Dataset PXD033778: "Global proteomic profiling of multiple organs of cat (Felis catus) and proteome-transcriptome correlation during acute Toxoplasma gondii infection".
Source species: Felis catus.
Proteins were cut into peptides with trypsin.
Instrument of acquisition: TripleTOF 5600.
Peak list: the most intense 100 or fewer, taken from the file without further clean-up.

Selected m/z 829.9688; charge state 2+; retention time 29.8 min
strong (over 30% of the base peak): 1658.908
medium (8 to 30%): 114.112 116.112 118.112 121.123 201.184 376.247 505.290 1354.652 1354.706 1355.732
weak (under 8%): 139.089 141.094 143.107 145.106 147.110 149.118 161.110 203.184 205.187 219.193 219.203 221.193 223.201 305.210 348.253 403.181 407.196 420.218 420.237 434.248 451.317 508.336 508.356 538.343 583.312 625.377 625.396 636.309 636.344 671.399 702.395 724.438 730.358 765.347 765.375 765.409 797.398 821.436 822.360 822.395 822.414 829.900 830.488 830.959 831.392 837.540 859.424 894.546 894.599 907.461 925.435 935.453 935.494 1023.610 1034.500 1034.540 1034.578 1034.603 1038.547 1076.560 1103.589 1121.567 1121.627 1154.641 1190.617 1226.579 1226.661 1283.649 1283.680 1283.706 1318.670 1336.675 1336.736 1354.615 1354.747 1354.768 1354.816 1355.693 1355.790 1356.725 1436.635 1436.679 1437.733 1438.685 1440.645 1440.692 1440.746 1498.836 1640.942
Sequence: [iTRAQ8plex]-AEMEGLVSSK[iTRAQ8plex]
Estimated probability: 90%
PTMs: an iTRAQ 8-plex tag on the N-terminus and an iTRAQ 8-plex tag on K10
Calculated monoisotopic mass: 1657.9170 Da
Bonds covered: 9 of 9
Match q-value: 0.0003
Organism: Felis catus
Neutral mass: 1657.923 Da
Peak labels:
- y1, 451.317
- y2, 538.343
- y3, 625.377
- y4, 724.438
- y5, 837.540
- y6, 894.546
- y7, 1023.610
- y8, 1154.641
- y9, 1283.680
- b1, 376.247
- b2, 505.290
- b3, 636.344
- b4, 765.375
- b5, 822.395
- b6, 935.494
- b7, 1034.540
- b8, 1121.567
- b8-18, 1103.589
- b9-18, 1190.617
- a1, 348.253
- prec-17^2, 821.436
- cleaved tag, 305.210
- reporter ion, 114.112
- reporter ion, 116.112
- reporter ion, 118.112
- reporter ion, 121.123